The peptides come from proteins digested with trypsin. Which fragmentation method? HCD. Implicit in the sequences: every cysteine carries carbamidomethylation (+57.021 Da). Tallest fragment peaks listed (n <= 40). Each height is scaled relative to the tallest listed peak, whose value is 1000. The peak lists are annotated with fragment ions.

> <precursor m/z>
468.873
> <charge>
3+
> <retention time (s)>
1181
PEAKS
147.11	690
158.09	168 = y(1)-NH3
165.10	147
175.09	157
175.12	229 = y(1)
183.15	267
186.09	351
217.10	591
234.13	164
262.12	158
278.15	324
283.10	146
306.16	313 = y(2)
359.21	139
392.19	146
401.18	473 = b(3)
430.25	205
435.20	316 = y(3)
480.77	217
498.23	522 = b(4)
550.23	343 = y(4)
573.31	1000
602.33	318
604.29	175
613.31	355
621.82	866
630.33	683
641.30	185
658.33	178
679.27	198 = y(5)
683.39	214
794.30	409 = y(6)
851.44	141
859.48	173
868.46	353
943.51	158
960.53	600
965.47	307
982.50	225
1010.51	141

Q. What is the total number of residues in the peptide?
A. The peptide has 11 residues.

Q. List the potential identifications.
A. DREPIDEDEMR (confidence 99%)
Further peaks fit a co-eluting peptide: FNGQTTRPINMK [z=3] - 147.11 y(1), 262.12 b(2), 278.15 y(2), 392.19 y(3), 602.33 y(5), 859.48 y(7), 960.53 y(8)